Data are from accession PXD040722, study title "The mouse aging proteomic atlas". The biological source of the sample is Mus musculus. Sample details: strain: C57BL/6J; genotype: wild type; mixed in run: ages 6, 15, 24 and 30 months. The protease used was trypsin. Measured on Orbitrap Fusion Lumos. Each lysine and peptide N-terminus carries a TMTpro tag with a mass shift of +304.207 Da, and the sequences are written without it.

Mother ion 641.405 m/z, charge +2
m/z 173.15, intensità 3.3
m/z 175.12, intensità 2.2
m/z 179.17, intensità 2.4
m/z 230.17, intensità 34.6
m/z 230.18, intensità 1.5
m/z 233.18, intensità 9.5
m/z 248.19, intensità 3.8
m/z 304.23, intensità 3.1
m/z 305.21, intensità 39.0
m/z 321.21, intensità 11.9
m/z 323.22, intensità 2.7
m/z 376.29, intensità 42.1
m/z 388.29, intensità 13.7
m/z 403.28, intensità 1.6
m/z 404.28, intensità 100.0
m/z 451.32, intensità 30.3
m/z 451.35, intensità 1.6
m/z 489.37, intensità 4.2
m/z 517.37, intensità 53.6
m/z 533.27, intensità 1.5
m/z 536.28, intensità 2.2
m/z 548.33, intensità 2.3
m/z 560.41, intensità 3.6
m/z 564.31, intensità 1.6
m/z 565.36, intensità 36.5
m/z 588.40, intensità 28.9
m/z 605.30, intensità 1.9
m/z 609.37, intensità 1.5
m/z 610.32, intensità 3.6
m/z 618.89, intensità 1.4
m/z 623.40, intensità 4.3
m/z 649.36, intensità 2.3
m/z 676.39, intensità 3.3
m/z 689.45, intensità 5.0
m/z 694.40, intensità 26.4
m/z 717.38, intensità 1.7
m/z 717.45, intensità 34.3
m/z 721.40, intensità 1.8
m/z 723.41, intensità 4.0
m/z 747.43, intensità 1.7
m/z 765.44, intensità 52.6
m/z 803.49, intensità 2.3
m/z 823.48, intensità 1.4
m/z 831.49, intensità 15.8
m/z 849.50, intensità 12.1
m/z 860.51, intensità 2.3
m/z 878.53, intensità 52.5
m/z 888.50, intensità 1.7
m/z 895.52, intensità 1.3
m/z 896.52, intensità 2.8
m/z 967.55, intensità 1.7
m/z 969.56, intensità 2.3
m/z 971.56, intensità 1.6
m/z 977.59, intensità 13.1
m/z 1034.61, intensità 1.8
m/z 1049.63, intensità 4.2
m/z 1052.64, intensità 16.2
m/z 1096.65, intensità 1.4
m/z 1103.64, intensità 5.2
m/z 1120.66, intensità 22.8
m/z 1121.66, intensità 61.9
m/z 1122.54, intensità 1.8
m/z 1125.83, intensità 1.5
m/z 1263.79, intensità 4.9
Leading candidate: VLAEGGK, 0.50
Observed mass: 1280.795 Da
Interpreted peaks: [(305.21, "cleaved tag"), (376.29, "a1+"), (404.28, "b1+"), (451.32, "y1+"), (489.37, "a2+"), (517.37, "b2+"), (548.33, "y3-NH3+"), (560.41, "a3+"), (565.36, "y3+"), (588.40, "b3+"), (676.39, "y4-H2O+"), (689.45, "a4+"), (694.40, "y4+"), (717.45, "b4+"), (747.43, "y5-H2O+"), (765.44, "y5+"), (803.49, "a6+"), (831.49, "b6+"), (860.51, "y6-H2O+"), (878.53, "y6+")]